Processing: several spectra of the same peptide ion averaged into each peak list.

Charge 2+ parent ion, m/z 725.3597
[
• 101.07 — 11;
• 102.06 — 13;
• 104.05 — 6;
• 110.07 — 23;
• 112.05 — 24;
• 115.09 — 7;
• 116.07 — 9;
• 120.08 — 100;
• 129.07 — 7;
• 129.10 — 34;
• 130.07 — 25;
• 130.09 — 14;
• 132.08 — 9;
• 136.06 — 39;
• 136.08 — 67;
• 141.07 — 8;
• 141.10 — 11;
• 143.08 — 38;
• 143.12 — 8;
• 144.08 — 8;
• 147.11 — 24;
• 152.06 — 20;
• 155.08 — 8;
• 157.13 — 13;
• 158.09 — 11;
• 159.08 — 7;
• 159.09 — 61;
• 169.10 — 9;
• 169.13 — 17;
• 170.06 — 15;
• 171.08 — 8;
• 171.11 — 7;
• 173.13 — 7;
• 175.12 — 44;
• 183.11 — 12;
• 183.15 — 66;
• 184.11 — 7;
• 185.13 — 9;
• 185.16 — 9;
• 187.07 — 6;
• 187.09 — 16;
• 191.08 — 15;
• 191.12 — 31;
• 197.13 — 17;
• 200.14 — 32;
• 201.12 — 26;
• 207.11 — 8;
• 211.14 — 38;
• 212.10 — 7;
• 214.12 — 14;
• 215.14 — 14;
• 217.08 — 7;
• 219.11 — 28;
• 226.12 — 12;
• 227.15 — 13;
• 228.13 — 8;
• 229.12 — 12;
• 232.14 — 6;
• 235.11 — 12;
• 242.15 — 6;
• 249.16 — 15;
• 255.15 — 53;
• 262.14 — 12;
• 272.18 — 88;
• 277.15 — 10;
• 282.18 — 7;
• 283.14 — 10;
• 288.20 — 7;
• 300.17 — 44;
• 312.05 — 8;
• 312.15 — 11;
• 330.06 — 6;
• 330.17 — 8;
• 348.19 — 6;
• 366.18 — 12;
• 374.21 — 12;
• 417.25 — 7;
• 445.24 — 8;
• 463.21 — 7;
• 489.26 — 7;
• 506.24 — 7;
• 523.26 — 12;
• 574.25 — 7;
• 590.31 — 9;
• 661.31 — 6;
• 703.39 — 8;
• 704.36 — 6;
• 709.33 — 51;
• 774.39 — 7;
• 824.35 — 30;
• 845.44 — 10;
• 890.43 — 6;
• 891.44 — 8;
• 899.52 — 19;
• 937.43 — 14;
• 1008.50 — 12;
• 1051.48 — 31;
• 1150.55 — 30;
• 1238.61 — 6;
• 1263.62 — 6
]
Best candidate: WLVNIDGENSFR
Certainty: 99%
PTMs: none | Formula: C65H96N18O20 | Matched intensity: 31%
Identified fragments:
175.12 → y1
523.26 → y4
709.33 → y6
824.35 → y7
937.43 → y8
1051.48 → y9
1150.55 → y10
1263.62 → y11
300.17 → b2
158.09 → y1-NH3
506.24 → y4-NH3
272.18 → a2
102.06 → imm. E
120.08 → imm. F
159.09 → imm. W

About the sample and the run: Derived from Escherichia coli. Fragmentation type: HCD.